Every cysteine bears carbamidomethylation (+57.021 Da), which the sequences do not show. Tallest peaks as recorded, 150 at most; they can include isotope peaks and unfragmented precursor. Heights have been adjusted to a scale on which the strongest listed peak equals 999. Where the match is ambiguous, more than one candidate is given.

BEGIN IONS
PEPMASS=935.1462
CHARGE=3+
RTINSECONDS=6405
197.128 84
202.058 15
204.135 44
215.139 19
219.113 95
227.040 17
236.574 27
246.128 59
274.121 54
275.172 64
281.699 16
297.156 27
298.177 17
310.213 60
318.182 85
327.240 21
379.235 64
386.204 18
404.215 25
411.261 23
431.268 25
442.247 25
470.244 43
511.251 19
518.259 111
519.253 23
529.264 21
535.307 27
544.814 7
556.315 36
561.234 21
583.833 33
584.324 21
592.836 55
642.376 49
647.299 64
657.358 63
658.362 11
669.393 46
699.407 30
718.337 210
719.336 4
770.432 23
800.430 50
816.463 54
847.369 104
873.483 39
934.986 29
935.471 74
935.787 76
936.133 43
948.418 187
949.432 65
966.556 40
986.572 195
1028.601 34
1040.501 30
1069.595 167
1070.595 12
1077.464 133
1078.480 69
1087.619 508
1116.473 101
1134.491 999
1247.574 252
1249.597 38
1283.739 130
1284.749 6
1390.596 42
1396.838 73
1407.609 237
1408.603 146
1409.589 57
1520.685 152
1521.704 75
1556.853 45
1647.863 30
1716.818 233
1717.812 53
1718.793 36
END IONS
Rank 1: FAVLKEQGLTPVLCIGETEAENEAGK - firm, 99%
Mods: only the fixed ones
Calculated mass: 2802.4110 Da
Precursor error: +2.1 ppm
Intensity explained: 80%
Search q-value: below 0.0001
Neutral mass: 2802.417 Da
Order taken from the database: F1-A2, K5-Q7, G25-K26
Peak annotations: 204.14 y2+, 275.17 y3+, 404.22 y4+, 518.26 y5+, 647.30 y6+, 718.34 y7+, 847.37 y8+, 948.42 y9+, 1077.46 y10+, 1134.49 y11+, 1247.57 y12+, 1407.61 y13+, 1520.69 y14+, 1716.82 y16+, 219.11 b2+, 318.18 b3+, 431.27 b4+, 816.46 b7+, 873.48 b8+, 986.57 b9+, 1087.62 b10+, 592.84 b11++, 1283.74 b12+, 642.38 b12++, 1396.84 b13+, 1556.85 b14+, 386.20 y4-H2O+, 1116.47 y11-H2O+, 1390.60 y13-NH3+, 1069.60 b10-H2O+, 535.31 b10-H2O++, 583.83 b11-H2O++, 584.32 b11-NH3++, 197.13 int PV, 215.14 int LT, 246.13 int LC-CO, 274.12 int LC, 298.18 int TPV, 310.21 int PVL, 411.26 int LTPV, 470.24 int PVLC, 719.34 y7+ M+1, 1070.60 b10-H2O+ M+1, 1284.75 b12+ M+1, 1408.60 y13+ M+1, 1717.81 y16+ M+1

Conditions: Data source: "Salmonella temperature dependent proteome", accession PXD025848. The sample was obtained from Salmonella enterica subsp. enterica serovar Typhimurium str. 14028S. Experimental condition: strain: 14028s (NCTC 12023); genotype: wild type; material: whole cell lysate; treatment: growth temperature 20 °C; medium: LB medium. Protein digestion was performed with trypsin. MS/MS acquired on Q Exactive.